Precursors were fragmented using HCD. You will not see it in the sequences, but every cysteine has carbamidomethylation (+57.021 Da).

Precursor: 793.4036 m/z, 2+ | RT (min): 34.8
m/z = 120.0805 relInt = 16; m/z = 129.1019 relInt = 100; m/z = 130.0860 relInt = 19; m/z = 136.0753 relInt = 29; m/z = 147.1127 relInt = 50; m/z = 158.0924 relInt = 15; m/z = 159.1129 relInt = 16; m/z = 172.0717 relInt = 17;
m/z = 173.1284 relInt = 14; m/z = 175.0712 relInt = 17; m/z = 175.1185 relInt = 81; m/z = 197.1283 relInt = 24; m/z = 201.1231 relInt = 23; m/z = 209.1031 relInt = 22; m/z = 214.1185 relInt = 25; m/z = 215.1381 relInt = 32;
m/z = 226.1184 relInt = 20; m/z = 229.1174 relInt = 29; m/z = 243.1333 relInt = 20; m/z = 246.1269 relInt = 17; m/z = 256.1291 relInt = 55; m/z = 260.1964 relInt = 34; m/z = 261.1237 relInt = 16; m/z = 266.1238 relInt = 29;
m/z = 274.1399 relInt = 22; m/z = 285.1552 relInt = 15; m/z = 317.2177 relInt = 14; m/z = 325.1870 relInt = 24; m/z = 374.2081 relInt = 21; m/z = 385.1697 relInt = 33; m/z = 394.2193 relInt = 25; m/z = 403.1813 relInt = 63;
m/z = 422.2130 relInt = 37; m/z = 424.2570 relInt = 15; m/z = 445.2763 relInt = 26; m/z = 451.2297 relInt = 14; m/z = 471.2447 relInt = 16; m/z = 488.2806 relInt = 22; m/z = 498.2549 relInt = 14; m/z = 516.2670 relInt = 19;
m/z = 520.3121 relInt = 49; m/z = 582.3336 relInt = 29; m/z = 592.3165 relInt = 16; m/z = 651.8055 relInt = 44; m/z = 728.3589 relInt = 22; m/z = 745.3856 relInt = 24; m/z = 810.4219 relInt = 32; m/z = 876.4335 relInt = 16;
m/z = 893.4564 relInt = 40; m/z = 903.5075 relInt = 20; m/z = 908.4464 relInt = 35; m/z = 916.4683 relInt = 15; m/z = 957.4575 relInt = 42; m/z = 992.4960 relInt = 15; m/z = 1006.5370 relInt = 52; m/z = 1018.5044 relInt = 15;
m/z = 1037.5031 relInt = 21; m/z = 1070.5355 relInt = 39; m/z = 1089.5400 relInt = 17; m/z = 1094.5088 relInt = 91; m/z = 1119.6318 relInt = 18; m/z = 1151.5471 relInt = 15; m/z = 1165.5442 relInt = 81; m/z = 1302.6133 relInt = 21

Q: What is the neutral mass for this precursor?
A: Mass (neutral) 1584.793 Da, computed as (m/z − 1.00728) × 2.

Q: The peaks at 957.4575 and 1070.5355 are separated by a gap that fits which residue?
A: Gap: 113.0780 | Match: leucine or isoleucine (L/I) | Residue mass: 113.0841

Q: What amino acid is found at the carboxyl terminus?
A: K, lysine.

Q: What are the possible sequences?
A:
1. SSVELLM(ox)NNHQGIK, probability 0.99

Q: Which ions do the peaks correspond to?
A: y1-H2O at 129.10, y1-NH3 at 130.09, y1 at 147.11, b2 at 175.07, b3-H2O at 256.13, y2 at 260.20, b3 at 274.14, y3 at 317.22, int LLM(ox) at 374.21, b4-H2O at 385.17, b4 at 403.18, y4 at 445.28, b5-H2O at 498.25, b5 at 516.27, y5 at 582.33, y10(2+) at 592.32, y7 at 810.42, y8-CH4SO at 893.46, y8 at 957.46, y9-CH4SO at 1006.54, y9 at 1070.54, y10-CH4SO at 1119.63